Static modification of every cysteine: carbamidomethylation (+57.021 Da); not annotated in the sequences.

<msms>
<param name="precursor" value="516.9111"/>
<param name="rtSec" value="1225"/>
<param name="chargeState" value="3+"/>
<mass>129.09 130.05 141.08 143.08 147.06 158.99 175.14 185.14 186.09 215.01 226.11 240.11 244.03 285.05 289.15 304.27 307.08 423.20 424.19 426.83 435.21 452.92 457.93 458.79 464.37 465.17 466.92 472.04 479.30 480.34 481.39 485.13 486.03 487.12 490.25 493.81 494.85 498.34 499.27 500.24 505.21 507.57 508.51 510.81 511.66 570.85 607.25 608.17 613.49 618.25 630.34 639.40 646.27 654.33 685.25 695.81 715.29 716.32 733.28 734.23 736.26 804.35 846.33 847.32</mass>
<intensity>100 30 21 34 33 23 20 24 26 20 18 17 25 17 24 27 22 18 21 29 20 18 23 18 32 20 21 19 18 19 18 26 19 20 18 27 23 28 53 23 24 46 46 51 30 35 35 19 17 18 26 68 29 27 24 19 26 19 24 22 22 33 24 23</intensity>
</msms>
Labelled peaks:
147.06,y1 +K
307.08,y2 +C
435.21,y3 +K
607.25,y5 +GD
736.26,y6 +E
570.85,y9^2 +FEQ
639.40,y10^2 +H
695.81,y11^2 +I
464.37,y11^3
158.99,b2 +GT
685.25,b6
472.04,b8^2 +QE
129.09,y1-H2O
141.08,b2-H2O
289.15,y2-H2O or y7^3
510.81,precursor-H2O^3
Matches: {"GTIHFEQEGDKCK": "near certain"}
Mods: only the fixed ones | Elemental formula: C65H101N19O23S | Calculated mass: 1547.7038 Da | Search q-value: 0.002 | From protein: Superoxide dismutase [Cu-Zn] (A0A913WXK9) | Protein's organism: Exaiptasia diaphana | Precursor neutral mass: 1547.711 Da

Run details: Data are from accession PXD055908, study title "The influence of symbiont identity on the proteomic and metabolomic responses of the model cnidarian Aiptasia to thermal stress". Derived from Exaiptasia diaphana. Sample details: material: host tissue fraction (symbionts removed). Digested with trypsin. The fragmentation method was HCD, and the measurements were made on Orbitrap Fusion Lumos. Fragment masses are of low resolution, good to about 0.5 m/z.